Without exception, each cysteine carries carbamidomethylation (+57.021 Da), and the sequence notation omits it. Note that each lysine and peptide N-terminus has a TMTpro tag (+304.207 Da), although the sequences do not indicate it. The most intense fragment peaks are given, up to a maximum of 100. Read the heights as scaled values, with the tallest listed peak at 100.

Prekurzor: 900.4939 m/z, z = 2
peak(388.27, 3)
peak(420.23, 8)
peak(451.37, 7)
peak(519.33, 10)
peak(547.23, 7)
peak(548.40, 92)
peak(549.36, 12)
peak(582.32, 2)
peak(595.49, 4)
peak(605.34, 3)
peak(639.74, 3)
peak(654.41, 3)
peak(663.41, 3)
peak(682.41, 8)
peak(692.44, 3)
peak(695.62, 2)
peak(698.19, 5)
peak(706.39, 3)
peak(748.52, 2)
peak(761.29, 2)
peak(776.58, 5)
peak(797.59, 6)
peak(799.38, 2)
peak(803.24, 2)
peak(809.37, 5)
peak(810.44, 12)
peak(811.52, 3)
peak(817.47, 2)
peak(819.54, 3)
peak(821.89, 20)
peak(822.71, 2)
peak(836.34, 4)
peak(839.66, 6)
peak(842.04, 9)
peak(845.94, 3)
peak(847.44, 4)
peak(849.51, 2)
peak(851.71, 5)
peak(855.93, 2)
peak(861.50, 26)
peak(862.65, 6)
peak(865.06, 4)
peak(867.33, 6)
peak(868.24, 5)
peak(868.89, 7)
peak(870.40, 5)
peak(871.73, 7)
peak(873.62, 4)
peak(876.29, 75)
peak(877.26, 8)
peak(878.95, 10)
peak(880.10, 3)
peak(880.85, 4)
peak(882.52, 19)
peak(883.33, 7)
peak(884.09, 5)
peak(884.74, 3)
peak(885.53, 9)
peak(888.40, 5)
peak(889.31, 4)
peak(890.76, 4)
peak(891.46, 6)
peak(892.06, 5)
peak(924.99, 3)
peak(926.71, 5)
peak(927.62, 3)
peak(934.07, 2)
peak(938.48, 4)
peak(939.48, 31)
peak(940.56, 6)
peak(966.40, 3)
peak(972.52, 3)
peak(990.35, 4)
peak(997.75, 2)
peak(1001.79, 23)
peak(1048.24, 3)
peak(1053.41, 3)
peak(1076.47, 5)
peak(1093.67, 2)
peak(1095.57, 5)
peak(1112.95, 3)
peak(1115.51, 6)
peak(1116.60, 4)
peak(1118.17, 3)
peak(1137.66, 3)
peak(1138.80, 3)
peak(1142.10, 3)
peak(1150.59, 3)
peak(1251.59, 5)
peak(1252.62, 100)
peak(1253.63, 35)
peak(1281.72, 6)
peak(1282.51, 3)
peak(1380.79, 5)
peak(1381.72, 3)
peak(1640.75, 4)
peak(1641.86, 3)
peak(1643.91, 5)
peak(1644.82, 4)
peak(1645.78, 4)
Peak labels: b8 = 1252.62, y2 = 548.40, b8 13C = 1253.63, b5 = 939.48, y5 = 861.50, b4 = 810.44, y2 13C = 549.36, b2 = 519.33, b3 = 682.41, b1 = 420.23, y1 = 451.37, b5 13C = 940.56, y5 13C = 862.65, y8 = 1281.72, y9 = 1380.79, b4 13C = 811.52, a3 = 654.41, b7 = 1137.66, y6-H2O = 972.52, y3 = 663.41, b7 13C = 1138.80, y9 13C = 1381.72
Putative peptide: DVYQEPTDPK
Match probability: 0.99
Mods: only the fixed ones | Chemical formula: C68[13C]14H128N14[15N]4O26 | Error: +7.5 ppm | Bond coverage: 8 of 9 | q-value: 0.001 | Neutral mass: 1798.973 Da

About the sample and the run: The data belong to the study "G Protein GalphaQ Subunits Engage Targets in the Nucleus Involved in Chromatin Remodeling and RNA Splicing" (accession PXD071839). This sample is of Homo sapiens origin. Sample details: strain: HEK293A; material: cells; extract: streptavidin pulldown of biotinylated proteins; multiplexed conditions: Galphaq(Q209L)-TurboID, Galphaq(wild type)-TurboID, TurboID-CaaX control. Enzymatic digestion was performed using trypsin. How were the spectra acquired? On Orbitrap Fusion, using CID. The fragment scans are low resolution (about ±0.5 m/z).